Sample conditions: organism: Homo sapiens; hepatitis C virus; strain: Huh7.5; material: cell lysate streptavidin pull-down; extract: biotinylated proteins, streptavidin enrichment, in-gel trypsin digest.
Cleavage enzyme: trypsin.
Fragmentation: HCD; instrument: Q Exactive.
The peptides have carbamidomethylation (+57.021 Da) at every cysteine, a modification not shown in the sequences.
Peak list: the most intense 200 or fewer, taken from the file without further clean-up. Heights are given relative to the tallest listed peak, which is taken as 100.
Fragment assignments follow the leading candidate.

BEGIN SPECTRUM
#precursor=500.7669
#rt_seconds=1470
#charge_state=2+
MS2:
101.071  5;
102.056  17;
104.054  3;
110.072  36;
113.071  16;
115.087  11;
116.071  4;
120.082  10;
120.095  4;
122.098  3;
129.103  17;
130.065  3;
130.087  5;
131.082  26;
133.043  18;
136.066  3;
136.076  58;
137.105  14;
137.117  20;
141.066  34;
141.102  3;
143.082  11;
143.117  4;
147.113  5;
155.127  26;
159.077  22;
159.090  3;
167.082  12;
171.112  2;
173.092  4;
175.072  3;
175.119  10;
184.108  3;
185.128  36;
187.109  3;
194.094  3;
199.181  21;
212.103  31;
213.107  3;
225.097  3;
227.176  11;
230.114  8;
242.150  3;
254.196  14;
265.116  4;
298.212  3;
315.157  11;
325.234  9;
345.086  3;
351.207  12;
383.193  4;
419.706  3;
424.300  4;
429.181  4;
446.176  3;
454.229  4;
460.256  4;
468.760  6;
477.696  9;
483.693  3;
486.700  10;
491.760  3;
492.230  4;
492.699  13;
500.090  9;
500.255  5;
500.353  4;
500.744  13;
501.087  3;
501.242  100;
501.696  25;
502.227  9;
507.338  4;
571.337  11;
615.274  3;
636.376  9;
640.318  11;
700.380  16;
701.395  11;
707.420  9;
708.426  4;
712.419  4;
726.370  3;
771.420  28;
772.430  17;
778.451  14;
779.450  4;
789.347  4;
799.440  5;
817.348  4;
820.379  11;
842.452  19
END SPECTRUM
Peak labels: 155.13 is y1 | 254.20 is y2 | 325.23 is y3 | 424.30 is y4 | 571.34 is y5 | 700.38 is y6 | 771.42 is y7 | 842.45 is y8 | 159.08 is b2 | 230.11 is b3 | 137.12 is y1-H2O | 507.34 is y5-CH4SO | 707.42 is y7-CH4SO | 778.45 is y8-CH4SO | 141.07 is b2-H2O | 212.10 is b3-H2O | 131.08 is a2 | 491.76 is parent-H2O++ | 102.06 is immonium E | 104.05 is immonium M | 213.11 is b3-H2O isotope | 708.43 is y7-CH4SO isotope | 772.43 is y7 isotope | 779.45 is y8-CH4SO isotope
Interpretation: GTAAEM[+15.9949]VAVK[+8.0142] (firm)
PTMs: oxidation on M6 and a heavy SILAC label on K10
Molecular formula: C35[13C]6H73N9[15N]2O15S
Precursor error: +4.2 ppm
Matched intensity: 34%
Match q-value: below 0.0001
Protein: Sec1 family domain-containing protein 1 (SCFD1, Q8WVM8)
Protein positions: 215-224
Order taken from the database: G1-T2